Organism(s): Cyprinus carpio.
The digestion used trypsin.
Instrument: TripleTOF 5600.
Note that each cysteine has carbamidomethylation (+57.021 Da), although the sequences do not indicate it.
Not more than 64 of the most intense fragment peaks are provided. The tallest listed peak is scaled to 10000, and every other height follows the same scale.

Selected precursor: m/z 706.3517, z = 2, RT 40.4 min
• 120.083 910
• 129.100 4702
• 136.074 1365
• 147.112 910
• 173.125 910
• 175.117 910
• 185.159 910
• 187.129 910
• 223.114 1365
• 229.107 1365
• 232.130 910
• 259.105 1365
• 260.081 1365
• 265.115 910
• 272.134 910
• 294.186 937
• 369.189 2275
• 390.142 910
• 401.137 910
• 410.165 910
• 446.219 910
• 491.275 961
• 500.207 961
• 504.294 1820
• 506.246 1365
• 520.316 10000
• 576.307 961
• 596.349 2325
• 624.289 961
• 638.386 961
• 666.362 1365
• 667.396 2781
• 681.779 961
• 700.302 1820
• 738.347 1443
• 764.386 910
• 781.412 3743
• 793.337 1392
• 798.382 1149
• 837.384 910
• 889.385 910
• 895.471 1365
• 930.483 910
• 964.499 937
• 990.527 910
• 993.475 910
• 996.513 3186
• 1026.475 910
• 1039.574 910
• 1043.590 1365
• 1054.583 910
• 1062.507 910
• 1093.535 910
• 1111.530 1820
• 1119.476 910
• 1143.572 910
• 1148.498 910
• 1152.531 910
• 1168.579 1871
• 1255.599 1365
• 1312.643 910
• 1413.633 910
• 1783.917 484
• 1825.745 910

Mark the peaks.
y1+ 147.112, y4+ 520.316, y6+ 781.412, y7+ 895.471, y8+ 996.513, y9+ 1111.530, y10+ 1168.579, y11+ 1255.599, y6-NH3+ 764.386, y9-H2O+ 1093.535, a2+ 129.100, imm(F) 120.083, imm(Y) 136.074

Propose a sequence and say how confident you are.
- VGSGDTNNFPYLK (high)